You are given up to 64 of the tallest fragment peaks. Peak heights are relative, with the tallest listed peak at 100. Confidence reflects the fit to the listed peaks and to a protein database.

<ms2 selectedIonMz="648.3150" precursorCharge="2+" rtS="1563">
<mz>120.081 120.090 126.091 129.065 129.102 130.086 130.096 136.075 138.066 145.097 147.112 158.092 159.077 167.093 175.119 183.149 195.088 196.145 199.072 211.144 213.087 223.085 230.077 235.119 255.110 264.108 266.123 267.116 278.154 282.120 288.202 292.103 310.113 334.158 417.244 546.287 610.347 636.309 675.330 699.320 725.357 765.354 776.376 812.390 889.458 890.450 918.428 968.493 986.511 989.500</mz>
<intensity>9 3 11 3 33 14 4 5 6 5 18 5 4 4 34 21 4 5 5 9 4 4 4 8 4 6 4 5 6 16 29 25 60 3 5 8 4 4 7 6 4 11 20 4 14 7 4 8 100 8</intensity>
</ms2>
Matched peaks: 175.119 -> y1 +R, 288.202 -> y2 +I, 417.244 -> y3 +E, 546.287 -> y4 +E, 675.330 -> y5 +E, 776.376 -> y6 +T, 889.458 -> y7 +L, 986.511 -> y8 +P, 310.113 -> b3 +DGH, 158.092 -> y1-NH3, 968.493 -> y8-H2O, 292.103 -> b3-H2O, 282.120 -> a3, 167.093 -> GH-CO internal, 183.149 -> PL-CO internal, 195.088 -> GH internal, 211.144 -> PL internal, 235.119 -> HP internal, 699.320 -> PLTEEE internal
Sequence: DGHPLTEEEIR, 99%
Intensity explained: 64%
Backbone bonds with an ion: 8 of 10
Protein: Thymidine phosphorylase (deoA, B4EWA3)
Location: 13-23
Protein's organism: Proteus mirabilis
Precursor neutral mass: 1294.615 Da

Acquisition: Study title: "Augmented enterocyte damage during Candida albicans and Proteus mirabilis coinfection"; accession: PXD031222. Organisms in this study: Candida albicans and Proteus mirabilis HI4320. The digesting enzyme was trypsin. The mass spectrometer used for acquisition was Q Exactive HF.